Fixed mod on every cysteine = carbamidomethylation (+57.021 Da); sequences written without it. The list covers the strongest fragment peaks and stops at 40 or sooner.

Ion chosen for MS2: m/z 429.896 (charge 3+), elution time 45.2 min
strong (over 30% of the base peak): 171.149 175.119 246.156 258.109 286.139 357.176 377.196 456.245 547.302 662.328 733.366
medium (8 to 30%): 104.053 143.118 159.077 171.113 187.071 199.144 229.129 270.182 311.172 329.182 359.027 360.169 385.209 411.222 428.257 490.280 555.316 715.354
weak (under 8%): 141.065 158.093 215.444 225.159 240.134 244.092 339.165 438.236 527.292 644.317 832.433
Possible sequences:
#1 VVADAVADGLMAR [high, 99%]
Molecular formula: C54H94N16O18S
Share of listed intensity explained: 88%
Cleavages seen: 11 of 12
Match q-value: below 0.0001
Protein match: Small ribosomal subunit protein uS2 (rpsB, Q0RDQ4)
Position in protein: 216-228
Measured neutral mass: 1286.666 Da
Order not fixed by the main ion series: none
Assigned peaks: {"imm(M)": 104.053, "internal VA-CO": 143.118, "y1-NH3+": 158.093, "internal AD-CO": 159.077, "internal VA": 171.113, "a2+": 171.149, "y1+": 175.119, "internal AD": 187.071, "b2+": 199.144, "y2-NH3+": 229.129, "internal ADG": 244.092, "y2+": 246.156, "internal ADA": 258.109, "b3+": 270.182, "internal VAD": 286.139, "internal VADA": 357.176, "y3-NH3+": 360.169, "y3+": 377.196, "b4+": 385.209, "b5-H2O+": 438.236, "b5+": 456.245, "y4+": 490.280, "y5+": 547.302, "b6+": 555.316, "y6-H2O+": 644.317, "y6+": 662.328, "y7-H2O+": 715.354, "y7+": 733.366, "y8+": 832.433}

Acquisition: The sample under study is from Frankia alni ACN14a. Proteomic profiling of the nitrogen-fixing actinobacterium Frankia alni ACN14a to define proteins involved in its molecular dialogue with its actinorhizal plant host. Recorded for this sample: strain: ACN14a. The peptides result from digestion with trypsin. Mass spectrometer: Q Exactive.